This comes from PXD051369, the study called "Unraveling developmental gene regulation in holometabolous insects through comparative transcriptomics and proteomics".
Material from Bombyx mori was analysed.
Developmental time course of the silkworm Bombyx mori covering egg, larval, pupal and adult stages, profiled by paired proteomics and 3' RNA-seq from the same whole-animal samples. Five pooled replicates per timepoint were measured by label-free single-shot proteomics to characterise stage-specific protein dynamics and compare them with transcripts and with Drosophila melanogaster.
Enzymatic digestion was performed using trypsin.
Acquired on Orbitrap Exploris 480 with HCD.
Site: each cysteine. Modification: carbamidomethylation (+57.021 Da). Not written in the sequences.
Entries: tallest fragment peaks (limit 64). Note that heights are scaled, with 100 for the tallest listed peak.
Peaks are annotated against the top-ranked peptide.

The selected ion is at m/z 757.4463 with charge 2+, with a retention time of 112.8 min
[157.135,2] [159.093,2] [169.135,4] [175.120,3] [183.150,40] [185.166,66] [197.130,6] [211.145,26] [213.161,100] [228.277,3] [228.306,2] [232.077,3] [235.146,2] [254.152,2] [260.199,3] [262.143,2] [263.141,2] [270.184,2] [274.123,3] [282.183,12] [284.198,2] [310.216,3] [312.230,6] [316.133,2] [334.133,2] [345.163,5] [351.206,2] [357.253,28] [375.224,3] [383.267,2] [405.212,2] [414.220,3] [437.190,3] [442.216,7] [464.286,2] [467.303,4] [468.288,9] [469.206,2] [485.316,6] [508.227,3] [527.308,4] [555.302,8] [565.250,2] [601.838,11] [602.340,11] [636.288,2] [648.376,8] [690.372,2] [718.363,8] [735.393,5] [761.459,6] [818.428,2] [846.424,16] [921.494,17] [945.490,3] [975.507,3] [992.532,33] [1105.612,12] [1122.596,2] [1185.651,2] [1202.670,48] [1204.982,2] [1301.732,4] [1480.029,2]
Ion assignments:
169.135: VP-CO internal
183.150: PL-CO internal
185.166: a2
197.130: VP internal
211.145: PL internal
213.161: b2
232.077: AC internal
260.199: y2
274.123: CL internal
282.183: PLA internal
310.216: VPL internal
312.230: b3
345.163: LAC internal
357.253: y3
437.190: CLY internal
442.216: PLAC internal
467.303: y4-H2O
468.288: y4-NH3
485.316: y4
508.227: ACLY internal
555.302: PLACL internal
565.250: CLYQ internal
601.838: y10^2+
602.340: y10^2+ isotope
648.376: y5
718.363: PLACLY internal
761.459: y6
921.494: y7
975.507: y8-NH3
992.532: y8
1105.612: y9
1185.651: y10-NH3
1202.670: y10
1301.732: y11
ID: LVVPLACLYQPLK [very strong, 99%]
Modified residues: only the fixed ones
Calculated mass: 1512.8738 Da
Precursor mass error: +2.8 ppm
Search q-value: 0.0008
Order not shown by the fragments: L1-V2, L12-K13